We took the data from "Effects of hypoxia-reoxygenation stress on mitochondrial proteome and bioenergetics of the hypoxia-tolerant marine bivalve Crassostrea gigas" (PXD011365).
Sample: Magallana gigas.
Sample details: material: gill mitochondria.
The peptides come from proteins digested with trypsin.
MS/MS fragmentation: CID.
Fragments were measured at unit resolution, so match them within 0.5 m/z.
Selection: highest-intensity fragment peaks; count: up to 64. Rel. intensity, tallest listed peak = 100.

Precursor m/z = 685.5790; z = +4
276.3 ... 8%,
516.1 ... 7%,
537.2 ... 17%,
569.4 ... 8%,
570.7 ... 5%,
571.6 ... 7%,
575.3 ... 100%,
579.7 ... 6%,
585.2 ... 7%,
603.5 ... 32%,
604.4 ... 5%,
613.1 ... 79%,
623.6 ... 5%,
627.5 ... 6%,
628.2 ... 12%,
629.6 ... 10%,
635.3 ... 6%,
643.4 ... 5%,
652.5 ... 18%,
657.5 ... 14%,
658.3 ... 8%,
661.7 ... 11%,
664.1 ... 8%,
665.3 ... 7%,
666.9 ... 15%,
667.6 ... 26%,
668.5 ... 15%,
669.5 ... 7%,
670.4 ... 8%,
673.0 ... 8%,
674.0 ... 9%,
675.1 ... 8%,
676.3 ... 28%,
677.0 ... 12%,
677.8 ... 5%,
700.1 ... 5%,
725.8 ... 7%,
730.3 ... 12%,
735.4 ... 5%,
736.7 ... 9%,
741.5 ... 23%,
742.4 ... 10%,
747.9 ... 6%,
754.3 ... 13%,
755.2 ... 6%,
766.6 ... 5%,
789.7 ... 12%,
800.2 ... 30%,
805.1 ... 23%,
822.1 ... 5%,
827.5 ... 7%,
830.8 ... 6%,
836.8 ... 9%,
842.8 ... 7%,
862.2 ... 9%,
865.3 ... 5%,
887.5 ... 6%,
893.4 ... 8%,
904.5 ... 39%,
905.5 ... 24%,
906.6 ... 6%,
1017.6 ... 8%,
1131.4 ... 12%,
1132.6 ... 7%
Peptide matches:
#1 DVQHYGGTENRDVHNLYGFYVQK [almost certain, 99%]
Modified residues: none | Calculated monoisotopic mass: 2738.2837 Da | Stretches of unproven order: D1-H4, G7-T8, E9-R11, D12-V13, G18-F19, V21-K23
Identified fragments:
  575.3 b15^3
  613.1 b16^3
  904.5 y7
  905.5 y7 13C
  741.5 y6
  805.1 b14^2
  537.2 y4
  754.3 y19^3
  628.2 y15^3
  789.7 b20^3
  1131.4 y9
  629.6 b11^2
  742.4 y6 13C
  736.7 b13^2
  862.2 b15^2
  1017.6 y8
  1132.6 y9 13C
  887.5 y7-NH3
  643.4 b5
  700.1 b6